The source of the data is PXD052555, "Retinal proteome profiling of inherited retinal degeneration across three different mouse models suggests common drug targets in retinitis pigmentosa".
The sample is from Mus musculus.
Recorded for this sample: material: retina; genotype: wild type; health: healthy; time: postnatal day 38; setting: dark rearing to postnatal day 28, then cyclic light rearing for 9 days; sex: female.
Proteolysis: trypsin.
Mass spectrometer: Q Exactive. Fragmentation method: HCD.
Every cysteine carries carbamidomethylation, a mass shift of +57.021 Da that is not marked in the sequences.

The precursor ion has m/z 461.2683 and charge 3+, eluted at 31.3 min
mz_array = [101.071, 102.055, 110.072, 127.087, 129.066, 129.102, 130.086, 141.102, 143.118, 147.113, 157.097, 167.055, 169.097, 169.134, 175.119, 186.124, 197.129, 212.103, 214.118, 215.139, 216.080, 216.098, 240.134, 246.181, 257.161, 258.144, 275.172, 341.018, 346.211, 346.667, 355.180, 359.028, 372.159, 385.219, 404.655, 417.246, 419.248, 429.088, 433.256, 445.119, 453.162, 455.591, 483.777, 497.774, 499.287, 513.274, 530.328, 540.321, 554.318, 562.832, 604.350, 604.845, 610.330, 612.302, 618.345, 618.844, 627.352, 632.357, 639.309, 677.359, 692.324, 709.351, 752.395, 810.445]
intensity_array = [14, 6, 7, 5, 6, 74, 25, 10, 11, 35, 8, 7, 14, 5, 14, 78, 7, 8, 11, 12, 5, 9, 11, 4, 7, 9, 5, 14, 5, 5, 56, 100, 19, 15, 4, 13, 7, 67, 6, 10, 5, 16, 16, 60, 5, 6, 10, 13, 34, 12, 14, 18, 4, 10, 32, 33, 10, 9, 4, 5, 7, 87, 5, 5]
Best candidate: RVEPLRNELQK
Estimated probability: 99%
Modified residues: none
Elemental formula: C59H104N20O18
Matched intensity: 34%
Precursor neutral mass: 1380.783 Da
Fragment matches:
Q immonium 101.071
E immonium 102.055
y1-H2O+ 129.102
y1-NH3+ 130.086
y1+ 147.113
y2-H2O+ 257.161
y2-NH3+ 258.144
y2+ 275.172
b3+ 385.219
b7++ 433.256
p-NH3+++ 455.591
b8++ 497.774
y8++ 499.287
int. LRNE 513.274
b9++ 554.318
int. PLRNE 610.330
b10++ 618.345
b10++ isotope 618.844